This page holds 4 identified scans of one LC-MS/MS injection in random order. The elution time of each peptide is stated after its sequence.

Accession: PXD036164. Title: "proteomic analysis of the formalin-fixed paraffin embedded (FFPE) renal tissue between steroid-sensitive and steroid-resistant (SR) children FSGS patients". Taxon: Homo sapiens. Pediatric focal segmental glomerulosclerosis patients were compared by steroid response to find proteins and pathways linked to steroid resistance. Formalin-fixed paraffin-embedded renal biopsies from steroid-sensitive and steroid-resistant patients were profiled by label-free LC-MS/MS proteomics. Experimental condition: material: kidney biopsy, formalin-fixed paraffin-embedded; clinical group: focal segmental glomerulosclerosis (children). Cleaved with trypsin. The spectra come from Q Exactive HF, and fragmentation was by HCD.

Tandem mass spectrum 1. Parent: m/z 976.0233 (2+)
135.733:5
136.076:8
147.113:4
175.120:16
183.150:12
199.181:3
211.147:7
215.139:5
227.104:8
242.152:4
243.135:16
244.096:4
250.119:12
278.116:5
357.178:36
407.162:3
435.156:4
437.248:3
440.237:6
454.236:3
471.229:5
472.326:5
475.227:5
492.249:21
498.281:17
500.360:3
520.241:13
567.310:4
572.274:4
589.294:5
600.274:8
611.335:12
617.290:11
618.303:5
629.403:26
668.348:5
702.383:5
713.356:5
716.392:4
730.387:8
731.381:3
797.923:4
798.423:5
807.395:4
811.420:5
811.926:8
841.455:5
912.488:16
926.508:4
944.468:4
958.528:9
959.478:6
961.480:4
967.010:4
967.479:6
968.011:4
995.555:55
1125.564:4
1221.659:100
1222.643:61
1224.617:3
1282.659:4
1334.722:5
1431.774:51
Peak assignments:
- 136.08: imm(Y)
- 175.12: y1
- 215.14: a2
- 227.10: PE internal
- 243.14: b2
- 244.10: EN internal
- 250.12: NY-28 internal
- 278.12: NY internal
- 357.18: b3
- 492.25: a4
- 498.28: y9^2+
- 500.36: y4
- 520.24: b4
- 600.27: b5-17
- 611.34: y11^2+
- 617.29: b5
- 629.40: y5
- 702.38: a6
- 713.36: b6-17
- 716.39: y13^2+
- 730.39: b6
- 797.92: y14^2+
- 798.42: y14^2+ isotope
- 967.01: precursor-18^2+
- 995.56: y9
- 1221.66: y11
- 1334.72: y12
- 1431.77: y13
Likeliest peptide: LENYPIPEPGPN[+0.9840]EVLLR - high
tR = 49.7 min

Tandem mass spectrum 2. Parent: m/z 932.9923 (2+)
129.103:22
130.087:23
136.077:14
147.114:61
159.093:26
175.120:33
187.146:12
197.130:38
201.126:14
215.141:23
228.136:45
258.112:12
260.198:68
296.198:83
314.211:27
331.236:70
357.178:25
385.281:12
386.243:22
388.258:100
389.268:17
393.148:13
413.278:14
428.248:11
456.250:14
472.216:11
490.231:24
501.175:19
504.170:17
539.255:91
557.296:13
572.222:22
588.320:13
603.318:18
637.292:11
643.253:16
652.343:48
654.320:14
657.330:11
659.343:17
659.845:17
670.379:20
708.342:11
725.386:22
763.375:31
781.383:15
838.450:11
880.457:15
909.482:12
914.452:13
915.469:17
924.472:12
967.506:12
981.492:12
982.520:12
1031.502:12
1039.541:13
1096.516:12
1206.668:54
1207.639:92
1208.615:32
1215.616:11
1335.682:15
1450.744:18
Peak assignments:
- 129.10: y1-18
- 130.09: y1-17
- 147.11: y1
- 187.15: a2
- 197.13: b2-18
- 201.13: TV internal
- 215.14: b2
- 228.14: VQ internal
- 258.11: QE internal
- 260.20: y2
- 296.20: b3-18
- 314.21: b3
- 331.24: y3
- 357.18: VQE internal
- 385.28: a4
- 388.26: y4
- 393.15: IC[+47.9847]GA internal
- 413.28: b4
- 456.25: VVQE internal
- 539.26: y5
- 652.34: y6
- 654.32: y12-17^2+
- 670.38: b6
- 763.38: y7-18
- 781.38: y7
- 880.46: y8
- 924.47: precursor-17^2+
- 967.51: b9-18
- 981.49: y9
- 1096.52: y10
Likeliest peptide: ITVVQEVDTVEIC[+47.9847]GALK - fairly high
tR = 55.0 min

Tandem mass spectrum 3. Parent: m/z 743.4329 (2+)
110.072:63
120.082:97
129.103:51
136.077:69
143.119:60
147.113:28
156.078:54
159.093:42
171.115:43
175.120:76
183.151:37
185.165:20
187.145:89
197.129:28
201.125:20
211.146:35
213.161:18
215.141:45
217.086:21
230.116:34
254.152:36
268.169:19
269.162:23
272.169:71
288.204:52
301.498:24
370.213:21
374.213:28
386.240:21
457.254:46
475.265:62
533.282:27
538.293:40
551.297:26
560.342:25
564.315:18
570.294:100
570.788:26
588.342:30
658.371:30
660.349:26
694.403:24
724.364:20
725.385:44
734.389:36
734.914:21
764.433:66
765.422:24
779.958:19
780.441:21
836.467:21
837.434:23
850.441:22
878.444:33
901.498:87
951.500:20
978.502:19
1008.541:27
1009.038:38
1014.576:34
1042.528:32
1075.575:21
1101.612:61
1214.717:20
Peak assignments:
- 110.07: imm(H)
- 120.08: imm(F)
- 143.12: a2
- 171.12: b2
- 175.12: y1
- 254.15: b3-18
- 288.20: y2
- 374.21: y6-17^2+
- 551.30: y9^2+
- 564.32: y4
- 658.37: y11^2+
- 734.91: precursor-17^2+
- 764.43: y6
- 901.50: y7
- 1014.58: y8
- 1101.61: y9
Likeliest peptide: VATLSLHSLFELR - high
tR = 57.7 min

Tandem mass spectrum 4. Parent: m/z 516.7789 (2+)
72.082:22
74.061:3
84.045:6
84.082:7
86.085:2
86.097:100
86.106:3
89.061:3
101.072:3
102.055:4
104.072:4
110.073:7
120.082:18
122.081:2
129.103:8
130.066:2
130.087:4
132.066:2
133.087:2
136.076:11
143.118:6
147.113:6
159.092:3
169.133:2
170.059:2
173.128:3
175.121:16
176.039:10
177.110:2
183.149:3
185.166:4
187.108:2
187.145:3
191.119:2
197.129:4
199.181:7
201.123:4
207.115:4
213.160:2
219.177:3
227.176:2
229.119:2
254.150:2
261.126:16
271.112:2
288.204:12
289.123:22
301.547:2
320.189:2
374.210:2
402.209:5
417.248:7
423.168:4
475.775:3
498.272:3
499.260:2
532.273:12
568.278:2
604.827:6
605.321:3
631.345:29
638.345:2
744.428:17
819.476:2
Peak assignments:
- 72.08: imm(V)
- 84.05: imm(E-18)
- 86.10: imm(L/I)
- 102.06: imm(E)
- 175.12: y1
- 176.04: b1
- 185.17: LV-28 internal
- 199.18: LL-28 internal
- 213.16: LV internal
- 227.18: LL internal
- 261.13: a2
- 271.11: b2-18
- 288.20: y2
- 289.12: b2
- 374.21: a3
- 402.21: b3
- 417.25: y3
- 532.27: y4
- 631.35: y5
- 744.43: y6
Likeliest peptide: [+27.9949]-M[+15.9949]LLVDELR - fairly high
tR = 53.1 min